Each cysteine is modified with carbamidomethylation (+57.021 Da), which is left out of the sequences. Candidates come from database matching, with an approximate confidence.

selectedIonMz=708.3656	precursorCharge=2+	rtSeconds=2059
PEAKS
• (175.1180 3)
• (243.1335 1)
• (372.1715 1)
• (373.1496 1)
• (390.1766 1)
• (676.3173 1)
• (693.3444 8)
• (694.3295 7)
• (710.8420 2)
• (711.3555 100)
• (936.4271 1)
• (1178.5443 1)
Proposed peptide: no peptide assigned
Observed mass: 1414.717 Da

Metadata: The sample analysed here came from Homo sapiens. Recorded for this sample: material: retinal pigment epithelium, organelle-enriched fraction; clinical group: early AMD (Minnesota Grading System stage 2). The digest was prepared with trypsin. The spectra were recorded on Orbitrap Fusion Lumos.